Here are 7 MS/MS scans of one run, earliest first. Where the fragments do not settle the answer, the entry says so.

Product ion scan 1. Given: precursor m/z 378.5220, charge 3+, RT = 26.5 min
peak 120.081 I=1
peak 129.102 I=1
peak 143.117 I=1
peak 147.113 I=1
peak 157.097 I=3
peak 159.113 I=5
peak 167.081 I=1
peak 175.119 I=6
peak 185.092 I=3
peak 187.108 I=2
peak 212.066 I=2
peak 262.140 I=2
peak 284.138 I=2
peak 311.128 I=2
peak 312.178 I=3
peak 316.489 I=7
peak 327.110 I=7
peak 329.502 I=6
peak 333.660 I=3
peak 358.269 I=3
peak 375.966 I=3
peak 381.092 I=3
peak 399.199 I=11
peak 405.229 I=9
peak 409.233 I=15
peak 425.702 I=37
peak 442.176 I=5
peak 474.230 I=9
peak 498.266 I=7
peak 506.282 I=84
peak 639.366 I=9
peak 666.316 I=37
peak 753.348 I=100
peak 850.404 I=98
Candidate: VSPPSC[Carbamidomethyl]PPHR (confident, 99%)
Monoisotopic mass: 1132.5448 Da
Precursor mass error: -0.5 ppm
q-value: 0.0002
Protein's organism: Homo sapiens
Measured neutral mass: 1132.544 Da
Peak labels: 157.097: SP-CO internal, 159.113: a_2, 167.081: SP-H2O internal, 175.119: y_1, 185.092: SP internal, 187.108: b_2, 284.138: y_7+++, 312.178: y_2, 316.489: y_8+++, 333.660: y_5++, 409.233: y_3, 425.702: y_7++, 442.176: PPSC[Carbamidomethyl] internal, 474.230: y_8++, 506.282: y_4, 666.316: y_5, 753.348: y_6, 850.404: y_7

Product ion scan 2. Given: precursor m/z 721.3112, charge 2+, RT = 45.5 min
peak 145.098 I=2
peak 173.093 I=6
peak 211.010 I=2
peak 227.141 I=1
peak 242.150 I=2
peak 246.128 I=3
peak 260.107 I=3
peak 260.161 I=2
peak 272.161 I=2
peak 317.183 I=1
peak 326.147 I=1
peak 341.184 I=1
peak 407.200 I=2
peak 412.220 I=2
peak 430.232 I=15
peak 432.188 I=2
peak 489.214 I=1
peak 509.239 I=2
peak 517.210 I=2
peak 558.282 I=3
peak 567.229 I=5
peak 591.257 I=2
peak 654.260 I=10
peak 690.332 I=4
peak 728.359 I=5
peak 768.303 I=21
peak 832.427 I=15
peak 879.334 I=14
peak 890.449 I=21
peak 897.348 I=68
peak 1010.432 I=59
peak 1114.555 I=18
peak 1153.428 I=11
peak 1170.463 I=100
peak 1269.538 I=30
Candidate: TAVC[Carbamidomethyl]IENSC[Carbamidomethyl]MEK (confident, 99%)
Monoisotopic mass: 1440.6047 Da
Precursor mass error: +2.2 ppm
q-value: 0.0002
Protein's organism: Homo sapiens
Measured neutral mass: 1440.608 Da
Peak labels: 145.098: a_2, 173.093: b_2, 260.107: VC[Carbamidomethyl] internal, 272.161: b_3, 407.200: y_3, 432.188: b_4, 517.210: C[Carbamidomethyl]IEN internal, 567.229: y_4, 654.260: y_5, 768.303: y_6, 879.334: y_7-H2O, 897.348: y_7, 1010.432: y_8, 1153.428: y_9-NH3, 1170.463: y_9, 1269.538: y_10

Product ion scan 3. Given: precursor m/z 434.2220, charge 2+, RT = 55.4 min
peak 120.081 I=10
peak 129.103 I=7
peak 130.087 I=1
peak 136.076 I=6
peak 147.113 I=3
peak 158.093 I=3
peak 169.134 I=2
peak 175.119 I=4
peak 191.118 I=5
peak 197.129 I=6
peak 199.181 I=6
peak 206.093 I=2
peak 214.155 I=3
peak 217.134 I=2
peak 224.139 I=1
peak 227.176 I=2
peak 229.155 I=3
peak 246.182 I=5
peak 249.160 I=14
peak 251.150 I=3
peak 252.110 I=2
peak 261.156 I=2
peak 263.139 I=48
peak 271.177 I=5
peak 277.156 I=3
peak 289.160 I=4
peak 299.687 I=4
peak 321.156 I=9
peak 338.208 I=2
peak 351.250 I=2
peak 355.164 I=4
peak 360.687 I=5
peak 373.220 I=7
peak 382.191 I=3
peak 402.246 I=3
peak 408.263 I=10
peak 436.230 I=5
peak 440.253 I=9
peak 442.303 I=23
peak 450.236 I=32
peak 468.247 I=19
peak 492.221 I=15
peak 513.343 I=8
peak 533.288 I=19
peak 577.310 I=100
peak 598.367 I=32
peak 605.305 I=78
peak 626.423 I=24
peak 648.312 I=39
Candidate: no peptide assigned
Measured neutral mass: 866.429 Da

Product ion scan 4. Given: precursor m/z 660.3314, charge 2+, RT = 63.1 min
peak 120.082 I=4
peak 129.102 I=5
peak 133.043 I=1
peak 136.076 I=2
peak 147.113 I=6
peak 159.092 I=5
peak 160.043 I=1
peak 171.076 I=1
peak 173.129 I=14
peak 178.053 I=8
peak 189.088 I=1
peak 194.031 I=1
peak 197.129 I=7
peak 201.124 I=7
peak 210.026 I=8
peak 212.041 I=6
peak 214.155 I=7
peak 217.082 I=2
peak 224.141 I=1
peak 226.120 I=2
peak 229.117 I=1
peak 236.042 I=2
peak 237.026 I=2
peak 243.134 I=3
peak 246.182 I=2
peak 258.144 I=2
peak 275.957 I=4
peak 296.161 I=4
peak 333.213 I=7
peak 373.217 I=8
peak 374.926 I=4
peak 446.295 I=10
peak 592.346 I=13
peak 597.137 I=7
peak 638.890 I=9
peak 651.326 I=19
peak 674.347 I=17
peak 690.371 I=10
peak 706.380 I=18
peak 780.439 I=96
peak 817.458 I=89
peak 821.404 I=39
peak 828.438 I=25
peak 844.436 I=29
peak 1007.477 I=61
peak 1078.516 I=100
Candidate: QLAGEDMEISVK (probable, 95%)
Monoisotopic mass: 1318.6439 Da
Precursor mass error: +3.3 ppm
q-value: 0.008
Protein's organism: Homo sapiens
Measured neutral mass: 1318.648 Da
Peak labels: 129.102: y_1-H2O, 147.113: y_1, 173.129: IS-CO internal, 201.124: IS internal, 214.155: a_2, 224.141: b_2-H2O, 243.134: EI internal, 246.182: y_2, 296.161: b_3-NH3, 333.213: y_3, 446.295: y_4, 651.326: parent-H2O++, 706.380: y_6, 821.404: y_7, 1007.477: y_9, 1078.516: y_10

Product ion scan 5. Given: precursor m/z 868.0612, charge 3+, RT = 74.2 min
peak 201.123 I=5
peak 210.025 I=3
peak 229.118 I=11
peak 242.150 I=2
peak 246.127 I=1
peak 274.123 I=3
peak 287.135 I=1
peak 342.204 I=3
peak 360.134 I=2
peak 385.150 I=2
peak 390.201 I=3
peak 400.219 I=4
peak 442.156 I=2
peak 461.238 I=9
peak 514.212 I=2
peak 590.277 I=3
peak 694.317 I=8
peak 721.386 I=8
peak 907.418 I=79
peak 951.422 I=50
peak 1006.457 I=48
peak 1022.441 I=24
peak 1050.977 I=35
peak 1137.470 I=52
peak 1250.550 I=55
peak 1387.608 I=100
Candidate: VELC[Carbamidomethyl]AQGSADLAHLDDGPYEAGGEK (confident, 99%)
Monoisotopic mass: 2601.1653 Da
Precursor mass error: -1.4 ppm
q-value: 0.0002
Protein's organism: Homo sapiens
Measured neutral mass: 2601.162 Da
Peak labels: 201.123: a_2, 229.118: b_2, 246.127: LC[Carbamidomethyl]-CO internal, 274.123: LC[Carbamidomethyl] internal, 287.135: y_6-NH3++, 342.204: b_3, 360.134: C[Carbamidomethyl]AQ internal, 390.201: y_4, 461.238: y_5, 590.277: y_6, 694.317: y_13++, 907.418: y_9, 951.422: y_19++, 1006.457: y_20-H2O++, 1022.441: y_10, 1050.977: y_21++, 1137.470: y_11, 1250.550: y_12, 1387.608: y_13

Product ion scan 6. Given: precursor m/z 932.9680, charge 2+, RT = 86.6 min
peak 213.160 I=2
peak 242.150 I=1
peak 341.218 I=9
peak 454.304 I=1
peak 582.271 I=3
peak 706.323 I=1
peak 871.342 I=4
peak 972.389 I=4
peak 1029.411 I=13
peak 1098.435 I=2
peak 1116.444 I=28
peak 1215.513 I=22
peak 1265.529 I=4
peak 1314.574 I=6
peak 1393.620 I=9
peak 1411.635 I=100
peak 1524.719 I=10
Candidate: VLQLPVVSGTC[Carbamidomethyl]EC[Carbamidomethyl]FQK (confident, 99%)
Monoisotopic mass: 1863.9223 Da
Precursor mass error: -0.5 ppm
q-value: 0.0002
Protein's organism: Homo sapiens
Measured neutral mass: 1863.921 Da
Peak labels: 213.160: b_2, 242.150: LQ internal, 341.218: b_3, 454.304: b_4, 582.271: y_4, 706.323: y_12++, 871.342: y_6, 972.389: y_7, 1029.411: y_8, 1098.435: y_9-H2O, 1116.444: y_9, 1215.513: y_10, 1314.574: y_11, 1393.620: y_12-H2O, 1411.635: y_12, 1524.719: y_13

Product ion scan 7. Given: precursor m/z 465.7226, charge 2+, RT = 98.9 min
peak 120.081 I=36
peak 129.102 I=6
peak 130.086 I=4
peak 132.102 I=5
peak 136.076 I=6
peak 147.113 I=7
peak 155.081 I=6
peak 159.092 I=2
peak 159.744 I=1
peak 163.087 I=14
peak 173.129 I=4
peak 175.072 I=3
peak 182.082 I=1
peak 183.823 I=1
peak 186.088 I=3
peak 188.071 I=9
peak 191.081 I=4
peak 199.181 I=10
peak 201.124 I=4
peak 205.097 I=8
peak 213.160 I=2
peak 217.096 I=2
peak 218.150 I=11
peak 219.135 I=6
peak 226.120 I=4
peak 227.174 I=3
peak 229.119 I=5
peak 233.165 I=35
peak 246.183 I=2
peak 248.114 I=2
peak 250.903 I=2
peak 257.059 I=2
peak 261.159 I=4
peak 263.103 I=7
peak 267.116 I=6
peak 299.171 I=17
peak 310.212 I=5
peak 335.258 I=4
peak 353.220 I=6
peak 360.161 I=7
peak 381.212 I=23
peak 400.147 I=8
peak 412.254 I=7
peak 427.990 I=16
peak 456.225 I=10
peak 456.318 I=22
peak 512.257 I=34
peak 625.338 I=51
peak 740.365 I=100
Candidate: none found
Measured neutral mass: 929.431 Da

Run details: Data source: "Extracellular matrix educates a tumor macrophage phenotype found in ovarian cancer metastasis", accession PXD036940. Organism(s): Homo sapiens. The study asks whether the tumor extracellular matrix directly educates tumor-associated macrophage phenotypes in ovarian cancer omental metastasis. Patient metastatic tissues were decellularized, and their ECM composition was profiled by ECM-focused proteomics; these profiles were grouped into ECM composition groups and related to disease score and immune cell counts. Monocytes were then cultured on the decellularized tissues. Experimental condition: clinical group: ovarian cancer metastasis; extract: ECM enrichment, urea solubilization, trypsin digest. The enzyme used for digestion was trypsin. Instrument used: Q Exactive.